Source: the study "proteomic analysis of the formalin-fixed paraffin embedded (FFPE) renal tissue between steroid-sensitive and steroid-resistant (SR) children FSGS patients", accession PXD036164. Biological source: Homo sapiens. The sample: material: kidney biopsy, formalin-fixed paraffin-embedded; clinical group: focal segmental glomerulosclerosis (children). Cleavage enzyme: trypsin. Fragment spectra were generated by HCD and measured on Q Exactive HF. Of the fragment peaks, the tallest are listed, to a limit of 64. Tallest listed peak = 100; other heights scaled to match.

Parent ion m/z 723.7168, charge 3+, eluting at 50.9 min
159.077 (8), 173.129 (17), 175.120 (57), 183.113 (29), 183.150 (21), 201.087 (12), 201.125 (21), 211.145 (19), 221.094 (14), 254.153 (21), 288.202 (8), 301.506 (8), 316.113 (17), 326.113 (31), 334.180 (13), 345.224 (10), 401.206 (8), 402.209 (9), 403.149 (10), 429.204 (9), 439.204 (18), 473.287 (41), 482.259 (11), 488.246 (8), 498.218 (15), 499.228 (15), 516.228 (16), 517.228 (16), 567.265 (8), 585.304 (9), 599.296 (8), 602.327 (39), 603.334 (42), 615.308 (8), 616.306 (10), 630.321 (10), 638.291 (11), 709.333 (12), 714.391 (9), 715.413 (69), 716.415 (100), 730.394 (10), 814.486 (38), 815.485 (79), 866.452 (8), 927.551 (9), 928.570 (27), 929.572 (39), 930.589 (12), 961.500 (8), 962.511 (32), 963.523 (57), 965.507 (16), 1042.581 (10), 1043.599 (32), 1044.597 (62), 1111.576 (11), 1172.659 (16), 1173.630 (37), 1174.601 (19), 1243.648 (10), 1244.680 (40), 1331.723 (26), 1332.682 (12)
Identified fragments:
| m/z | ion |
|---|---|
| 175.120 | y1 +R |
| 326.113 | y2 +C[+47.9847] |
| 439.204 | y3 +I |
| 567.265 | y4 +Q |
| 638.291 | y5 +A |
| 709.333 | y6 +A |
| 211.145 | b2 +IP |
| 183.150 | a2 |
Best hit: IPIFSAAGLPHNEIAAQIC[+47.9847]R
ID confidence: tentative
Runners-up: none
Precursor neutral mass: 2168.129 Da